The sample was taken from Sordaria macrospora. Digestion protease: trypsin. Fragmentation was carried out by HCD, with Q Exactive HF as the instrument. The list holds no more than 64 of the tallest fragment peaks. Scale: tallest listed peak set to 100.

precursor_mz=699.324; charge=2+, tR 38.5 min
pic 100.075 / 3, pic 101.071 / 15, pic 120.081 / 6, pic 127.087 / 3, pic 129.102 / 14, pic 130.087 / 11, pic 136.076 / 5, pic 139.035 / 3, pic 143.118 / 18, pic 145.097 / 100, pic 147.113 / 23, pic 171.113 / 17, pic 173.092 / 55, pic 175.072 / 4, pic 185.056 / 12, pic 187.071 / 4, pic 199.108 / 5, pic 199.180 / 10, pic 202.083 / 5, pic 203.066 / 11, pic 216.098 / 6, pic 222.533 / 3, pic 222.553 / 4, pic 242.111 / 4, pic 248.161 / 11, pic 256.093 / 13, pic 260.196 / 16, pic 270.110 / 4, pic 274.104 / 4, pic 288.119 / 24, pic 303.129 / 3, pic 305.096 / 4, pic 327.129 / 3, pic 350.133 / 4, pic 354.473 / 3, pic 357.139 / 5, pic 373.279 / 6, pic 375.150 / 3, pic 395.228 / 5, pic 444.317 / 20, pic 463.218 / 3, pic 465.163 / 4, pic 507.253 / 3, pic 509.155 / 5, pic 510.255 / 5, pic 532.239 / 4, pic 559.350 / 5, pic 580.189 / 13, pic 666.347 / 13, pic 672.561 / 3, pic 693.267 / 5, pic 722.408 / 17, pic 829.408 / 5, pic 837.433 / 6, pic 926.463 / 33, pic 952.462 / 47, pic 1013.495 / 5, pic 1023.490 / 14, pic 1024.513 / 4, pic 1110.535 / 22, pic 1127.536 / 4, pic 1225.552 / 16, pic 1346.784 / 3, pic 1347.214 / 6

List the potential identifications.
TADSAN(+0.98)DYDALLK, probability 0.99

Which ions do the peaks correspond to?
129.102 y1-H2O, 130.087 y1-NH3, 136.076 imm(Y), 145.097 a2, 147.113 y1, 173.092 b2, 175.072 DS-CO internal, 185.056 DS-H2O internal, 187.071 AD internal, 203.066 DS internal, 256.093 ADS-H2O internal, 260.196 y2, 270.110 b3-H2O, 274.104 ADS internal, 288.119 b3, 350.133 YDA internal, 357.139 b4-H2O, 373.279 y3, 375.150 b4, 444.317 y4, 463.218 YDAL internal, 465.163 AN(+0.98)DY internal, 509.155 N(+0.98)DYD internal, 559.350 y5, 722.408 y6, 837.433 y7, 952.462 y8, 1023.490 y9, 1110.535 y10, 1225.552 y11

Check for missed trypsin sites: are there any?
No site was missed.